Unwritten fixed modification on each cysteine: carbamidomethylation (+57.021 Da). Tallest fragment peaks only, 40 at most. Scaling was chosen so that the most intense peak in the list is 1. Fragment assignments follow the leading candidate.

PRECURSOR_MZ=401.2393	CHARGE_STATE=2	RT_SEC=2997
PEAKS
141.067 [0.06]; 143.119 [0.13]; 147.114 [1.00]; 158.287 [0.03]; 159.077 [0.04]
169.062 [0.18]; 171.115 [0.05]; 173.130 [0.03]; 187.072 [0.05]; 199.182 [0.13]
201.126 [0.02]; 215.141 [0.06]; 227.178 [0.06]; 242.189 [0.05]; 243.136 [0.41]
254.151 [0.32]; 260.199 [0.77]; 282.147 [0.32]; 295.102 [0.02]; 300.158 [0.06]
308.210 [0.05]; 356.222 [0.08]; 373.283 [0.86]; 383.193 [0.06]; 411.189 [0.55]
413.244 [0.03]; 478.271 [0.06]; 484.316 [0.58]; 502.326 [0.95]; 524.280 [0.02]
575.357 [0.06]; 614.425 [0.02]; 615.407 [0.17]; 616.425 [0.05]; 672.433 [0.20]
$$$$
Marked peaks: 143.12 internal GL-CO, 147.11 y1, 159.08 a2, 169.06 b2-H2O, 171.12 internal GL, 187.07 b2, 199.18 internal LL-CO, 215.14 internal LE-CO, 227.18 internal LL, 242.19 y2-H2O, 243.14 internal LE, 260.20 y2, 282.15 b3-H2O, 300.16 b3, 308.21 y5^2, 356.22 internal LEL, 373.28 y3, 411.19 b4-H2O, 413.24 internal GLEL, 484.32 y4-H2O, 502.33 y4, 524.28 b5-H2O, 615.41 y5, 672.43 y6
Rank 1: EGLELLK
Estimated confidence: 90%
Mods: none
Formula: C36H64N8O12
Precursor mass error: -0.4 ppm
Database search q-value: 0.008
Residues whose order the peaks leave open: none

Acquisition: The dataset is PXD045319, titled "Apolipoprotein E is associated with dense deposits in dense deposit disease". Organism(s): Homo sapiens. FFPE kidney sections; glomeruli laser-microdissected, heat-extracted in Tris/zwittergent, reduced (TCEP), alkylated, trypsin/LysC digested; nanoLC C18 80-min gradient, DDA on Orbitrap Exploris 480 or Q Exactive HF. Experimental condition: material: laser-microdissected glomeruli (FFPE kidney biopsy); clinical group: C3 glomerulonephritis. Cleaved with trypsin.